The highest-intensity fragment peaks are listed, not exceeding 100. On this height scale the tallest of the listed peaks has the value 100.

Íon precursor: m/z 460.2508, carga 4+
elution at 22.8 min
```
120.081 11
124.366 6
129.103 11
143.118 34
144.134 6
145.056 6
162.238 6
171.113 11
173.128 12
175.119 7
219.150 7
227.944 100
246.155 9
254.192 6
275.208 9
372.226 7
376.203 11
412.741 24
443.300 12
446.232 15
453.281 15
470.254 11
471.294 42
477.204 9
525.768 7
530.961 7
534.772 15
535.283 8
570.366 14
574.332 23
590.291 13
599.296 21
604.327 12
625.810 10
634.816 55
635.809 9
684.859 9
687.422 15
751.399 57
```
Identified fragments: 634.816 -> y11^2 | 471.294 -> b5 | 143.118 -> int(VA-28) | 412.741 -> y7^2 | 574.332 -> y5 | 599.296 -> y10^2 | 446.232 -> y4 | 534.772 -> y9^2 | 687.422 -> y6 | 453.281 -> b5-18 | 570.366 -> b6 | 590.291 -> y10-18^2 | 443.300 -> a5 | 171.113 -> int(VA) | 470.254 -> y8^2 | 625.810 -> y11-18^2 | 246.155 -> y2 | 175.119 -> y1 | 372.226 -> b4 | 525.768 -> y9-18^2
Call: KAATVVAEEDHLKAEAR (confidence 0.99)
Modifications: none
Explained intensity: 54%
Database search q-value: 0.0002
Neutral mass: 1836.974 Da

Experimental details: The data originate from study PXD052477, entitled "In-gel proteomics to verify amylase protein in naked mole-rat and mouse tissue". The study's record names Mus musculus and Heterocephalus glaber. Sample details: extract: in-gel tryptic digest. The peptides come from proteins digested with trypsin. Acquired on Orbitrap Exploris 480 with HCD.